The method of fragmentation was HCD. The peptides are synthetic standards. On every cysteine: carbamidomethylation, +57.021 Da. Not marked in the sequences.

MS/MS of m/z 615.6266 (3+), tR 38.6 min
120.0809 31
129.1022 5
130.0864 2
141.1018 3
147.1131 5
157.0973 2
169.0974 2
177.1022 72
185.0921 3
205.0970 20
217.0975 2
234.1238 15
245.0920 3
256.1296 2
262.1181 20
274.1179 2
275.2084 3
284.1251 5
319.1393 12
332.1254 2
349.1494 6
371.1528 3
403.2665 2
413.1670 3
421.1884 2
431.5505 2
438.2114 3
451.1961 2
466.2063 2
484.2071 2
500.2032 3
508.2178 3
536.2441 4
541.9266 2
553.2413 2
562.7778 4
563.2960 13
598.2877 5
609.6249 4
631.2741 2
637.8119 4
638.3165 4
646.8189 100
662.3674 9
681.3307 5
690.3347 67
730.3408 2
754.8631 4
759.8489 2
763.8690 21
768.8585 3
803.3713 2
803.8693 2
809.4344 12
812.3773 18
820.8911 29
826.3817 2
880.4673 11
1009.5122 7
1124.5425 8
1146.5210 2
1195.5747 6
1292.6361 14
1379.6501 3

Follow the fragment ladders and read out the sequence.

The 3+ precursor ion, m/z 615.6266, has neutral mass 1843.858 Da.

y series read C-terminus first; origin at water plus a proton (19.018):
y1 147.1131: +128.0953 = K
y2 275.2084: +128.0953 = K
y3 403.2665: +128.0581 = Q
y4 563.2960: +160.0295 = C(+57.02)
y5 662.3674: +99.0714 = V
y6 809.4344: +147.0670 = F
y7 880.4673: +71.0329 = A
y8 1009.5122: +129.0449 = E
y9 1124.5425: +115.0303 = D
y10 1195.5747: +71.0322 = A
y11 1292.6361: +97.0614 = P
y12 1379.6501: +87.0140 = S
Remaining mass between the last y ion and MH+: 465.22 = an unread stretch

The b-ion series, read from the N-terminus, with a start of 1.007 (one proton):
b2 205.0970: +204.0897 = a gap that fits F + G (order open)
b3 319.1393: +114.0423 = N
b4 466.2063: +147.0670 = F
b5 553.2413: +87.0350 = S

Combined: <204.0897>NFSPADEAFVCQKK. These steps give only the mass of each gap.

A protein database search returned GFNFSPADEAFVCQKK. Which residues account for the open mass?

The gap of 204.0897 is GF, calculated 204.090.
The peptide's calculated mass is 1843.856 Da.

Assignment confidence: 99%
Assignments: {"147.1131": "y1+", "275.2084": "y2+", "403.2665": "y3+", "563.2960": "y4+", "662.3674": "y5+", "809.4344": "y6+", "880.4673": "y7+", "1009.5122": "y8+", "1124.5425": "y9+", "562.7778": "y9++", "1195.5747": "y10+", "598.2877": "y10++", "1292.6361": "y11+", "646.8189": "y11++", "1379.6501": "y12+", "690.3347": "y12++", "763.8690": "y13++", "820.8911": "y14++", "205.0970": "b2+", "319.1393": "b3+", "466.2063": "b4+", "553.2413": "b5+", "129.1022": "y1-H2O+", "130.0864": "y1-NH3+", "637.8119": "y11-H2O++", "681.3307": "y12-H2O++", "754.8631": "y13-H2O++", "812.3773": "y14-NH3++", "177.1022": "a2+", "438.2114": "a4+", "609.6249": "precursor-H2O+++", "141.1018": "internal-PA-CO", "157.0973": "internal-SP-CO", "169.0974": "internal-PA", "185.0921": "internal-SP", "234.1238": "internal-FN-CO", "256.1296": "internal-SPA", "262.1181": "internal-FN", "284.1251": "internal-PAD", "349.1494": "internal-NFS", "413.1670": "internal-PADE", "484.2071": "internal-PADEA", "631.2741": "internal-PADEAF", "120.0809": "imm(F)", "638.3165": "y11-H2O++ isotope"}